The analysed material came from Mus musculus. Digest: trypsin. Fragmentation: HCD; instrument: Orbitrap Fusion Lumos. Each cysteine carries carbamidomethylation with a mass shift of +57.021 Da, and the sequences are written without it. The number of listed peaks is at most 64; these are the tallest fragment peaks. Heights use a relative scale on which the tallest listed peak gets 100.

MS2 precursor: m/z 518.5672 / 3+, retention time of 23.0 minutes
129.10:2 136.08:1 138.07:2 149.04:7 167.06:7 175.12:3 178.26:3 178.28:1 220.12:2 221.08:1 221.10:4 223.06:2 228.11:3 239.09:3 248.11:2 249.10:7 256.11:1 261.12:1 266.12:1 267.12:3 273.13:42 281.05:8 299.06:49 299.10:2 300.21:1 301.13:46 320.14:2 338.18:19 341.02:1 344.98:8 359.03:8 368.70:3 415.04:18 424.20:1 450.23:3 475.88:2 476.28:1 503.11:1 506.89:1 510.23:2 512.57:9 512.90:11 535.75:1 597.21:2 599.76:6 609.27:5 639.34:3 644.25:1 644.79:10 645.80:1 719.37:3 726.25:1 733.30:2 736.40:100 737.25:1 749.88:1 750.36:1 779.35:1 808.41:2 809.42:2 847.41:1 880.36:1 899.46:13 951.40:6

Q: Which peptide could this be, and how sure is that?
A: QHAFSMARN[+0.9840]GDYR (confidence 90%)

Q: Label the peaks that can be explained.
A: 175.12 y1; 338.18 y2; 510.23 y4; 535.75 y9^2; 609.27 y10^2; 644.79 y11^2; 475.88 y12^3; 266.12 b2; 248.11 b2-18; 249.10 b2-17; 320.14 b3-17; 599.76 b11-18^2; 512.57 p-18^3; 512.90 p-17^3; 136.08 imm. Y